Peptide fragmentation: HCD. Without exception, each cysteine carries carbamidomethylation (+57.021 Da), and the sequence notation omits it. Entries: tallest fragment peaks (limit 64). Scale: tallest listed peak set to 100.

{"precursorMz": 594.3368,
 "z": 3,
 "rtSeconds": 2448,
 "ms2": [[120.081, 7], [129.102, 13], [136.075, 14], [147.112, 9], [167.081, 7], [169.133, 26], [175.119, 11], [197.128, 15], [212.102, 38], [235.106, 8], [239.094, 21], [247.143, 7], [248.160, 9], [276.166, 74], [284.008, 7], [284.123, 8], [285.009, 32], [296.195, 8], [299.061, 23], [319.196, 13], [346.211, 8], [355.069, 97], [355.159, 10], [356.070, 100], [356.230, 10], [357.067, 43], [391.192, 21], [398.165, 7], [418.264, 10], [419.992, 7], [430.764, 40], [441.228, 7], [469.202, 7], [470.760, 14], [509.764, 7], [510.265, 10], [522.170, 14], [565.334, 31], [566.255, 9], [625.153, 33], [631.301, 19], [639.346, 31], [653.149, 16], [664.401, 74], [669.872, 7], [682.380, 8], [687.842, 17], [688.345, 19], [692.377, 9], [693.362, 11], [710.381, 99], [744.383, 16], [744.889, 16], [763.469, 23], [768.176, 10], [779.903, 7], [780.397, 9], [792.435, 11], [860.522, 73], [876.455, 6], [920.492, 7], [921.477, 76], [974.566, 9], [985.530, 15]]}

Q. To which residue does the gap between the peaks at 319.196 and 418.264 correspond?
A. gap=99.068; residue=valine (V); residue mass=99.068

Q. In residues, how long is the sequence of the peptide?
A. Residue count: 17.

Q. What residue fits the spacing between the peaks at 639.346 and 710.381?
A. The gap equals 71.035 and corresponds to alanine (A), which has a residue mass of 71.037.

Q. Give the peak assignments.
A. 120.081 [Imm-F] | 129.102 [y(1)-H2O+] | 147.112 [y(1)+] | 248.160 [y(2)+] | 284.123 [int(PAD)] | 296.195 [int(PVV)] | 319.196 [y(3)+] | 346.211 [int(VVF)] | 355.159 [int(PADA)] | 356.230 [b(3)+] | 398.165 [int(NPAD)] | 418.264 [y(4)+] | 430.764 [y(8)++] | 509.764 [b(10)++] | 565.334 [y(5)+] | 566.255 [int(PADAPN)] | 639.346 [b(6)+] | 664.401 [y(6)+] | 692.377 [b(7)-H2O+] | 710.381 [b(7)+] | 763.469 [y(7)+] | 860.522 [y(8)+] | 921.477 [b(9)+] | 974.566 [y(9)+]

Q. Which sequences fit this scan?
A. KLNPADAPNPVVFVATK
Conf.: almost certain

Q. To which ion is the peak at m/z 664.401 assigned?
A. For m/z 664.401, the assignment is y(6)+: the last 6 residues (VFVATK), charge 1+.

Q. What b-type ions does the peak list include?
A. b3, b6, b7, b9 and b10.

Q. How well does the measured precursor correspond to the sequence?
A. Expected m/z 594.3367; deviation +0.1 ppm.